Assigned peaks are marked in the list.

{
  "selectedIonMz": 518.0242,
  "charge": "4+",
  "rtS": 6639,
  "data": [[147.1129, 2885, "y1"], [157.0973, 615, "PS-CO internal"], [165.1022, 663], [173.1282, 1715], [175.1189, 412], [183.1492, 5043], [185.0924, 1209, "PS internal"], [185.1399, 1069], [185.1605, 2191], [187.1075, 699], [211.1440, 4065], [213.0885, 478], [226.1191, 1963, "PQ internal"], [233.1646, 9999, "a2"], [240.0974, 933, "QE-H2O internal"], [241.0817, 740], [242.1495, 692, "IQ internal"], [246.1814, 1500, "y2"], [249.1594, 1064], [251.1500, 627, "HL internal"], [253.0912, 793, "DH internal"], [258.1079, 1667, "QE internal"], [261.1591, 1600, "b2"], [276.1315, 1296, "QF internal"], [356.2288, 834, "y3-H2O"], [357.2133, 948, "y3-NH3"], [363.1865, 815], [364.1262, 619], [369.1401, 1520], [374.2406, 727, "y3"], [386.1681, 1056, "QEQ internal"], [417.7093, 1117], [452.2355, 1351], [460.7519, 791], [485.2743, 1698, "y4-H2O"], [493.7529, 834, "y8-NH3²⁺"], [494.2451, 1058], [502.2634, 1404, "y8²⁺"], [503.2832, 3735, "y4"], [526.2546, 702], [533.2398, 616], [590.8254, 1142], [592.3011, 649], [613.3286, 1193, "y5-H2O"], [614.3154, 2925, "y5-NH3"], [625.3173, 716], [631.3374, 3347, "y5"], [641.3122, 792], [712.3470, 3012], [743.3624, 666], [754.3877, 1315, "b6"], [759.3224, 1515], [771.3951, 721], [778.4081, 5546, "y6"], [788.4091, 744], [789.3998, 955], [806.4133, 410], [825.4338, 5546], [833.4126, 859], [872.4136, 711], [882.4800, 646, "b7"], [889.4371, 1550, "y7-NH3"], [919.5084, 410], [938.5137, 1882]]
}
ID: FIQDHLKPSPQFQEQVK (prob. 0.99)
PTMs: none | Molecular formula: C95H145N25O27 | Calculated monoisotopic mass: 2068.0742 Da | Matched intensity: 53% | Bond coverage: 10 of 16 | Observed mass: 2068.068 Da | Order not fixed by the main ion series: F1-I2, Q3-L6, P8-S9, P10-Q11

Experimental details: Organism(s): Homo sapiens. Sample details: material: high-grade serous ovarian tumour tissue; clinical group: high-grade serous ovarian cancer. Proteins were proteolysed with trypsin. Ions fragmented via HCD.